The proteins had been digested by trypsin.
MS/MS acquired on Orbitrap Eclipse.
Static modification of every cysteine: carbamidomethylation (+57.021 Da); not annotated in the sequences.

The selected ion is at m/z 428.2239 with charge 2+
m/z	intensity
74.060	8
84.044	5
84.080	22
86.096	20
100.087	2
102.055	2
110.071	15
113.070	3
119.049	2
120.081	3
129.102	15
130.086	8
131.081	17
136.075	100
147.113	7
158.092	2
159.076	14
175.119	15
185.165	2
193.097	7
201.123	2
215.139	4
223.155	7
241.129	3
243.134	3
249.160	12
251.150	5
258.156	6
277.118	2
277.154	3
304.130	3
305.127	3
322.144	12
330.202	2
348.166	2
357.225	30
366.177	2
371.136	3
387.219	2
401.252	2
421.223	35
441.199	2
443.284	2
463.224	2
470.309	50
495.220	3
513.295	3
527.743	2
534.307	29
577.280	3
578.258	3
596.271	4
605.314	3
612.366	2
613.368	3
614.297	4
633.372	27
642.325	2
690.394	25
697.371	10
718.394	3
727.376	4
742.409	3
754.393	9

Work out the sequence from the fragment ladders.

For precursor m/z 428.2239 and charge 2+: neutral mass 854.433 Da.

For the y series, read from the C-terminus and start from water plus a proton (19.018):
y1 175.119: +156.101 = R
y3 421.223: +246.104 = a gap that could be M(+15.99) + V
y4 534.307: +113.084 = L/I
y5 697.371: +163.064 = Y
y6 754.393: +57.022 = G
Spacing between the final y ion and MH+: 101.05 = T

The b series goes from the N-terminus, and its starting value is a proton (1.007):
b2 159.076: +158.069 = a gap that could be A + S, or G + T
b3 322.144: +163.068 = Y

What the steps support is TGYL{246.104}R; they leave the rest open. L = Leu or Ile.

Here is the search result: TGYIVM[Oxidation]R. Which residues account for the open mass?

- VM[Oxidation]: calculated 246.104, observed 246.104
The peptide's calculated mass is 854.432 Da.

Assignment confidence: very high
Interpreted peaks:
136.08: Imm-Y
470.31: y4-CH4SO
421.22: y3
357.23: y3-CH4SO
534.31: y4
633.37: y5-CH4SO
690.39: y6-CH4SO
86.10: Imm-L/I
131.08: a2
175.12: y1
159.08: b2
249.16: internal-YI-CO
322.14: b3
697.37: y5
754.39: y6
74.06: a1
258.16: y2-CH4SO
304.13: b3-H2O
305.13: y2-NH3
277.15: internal-YI
158.09: y1-NH3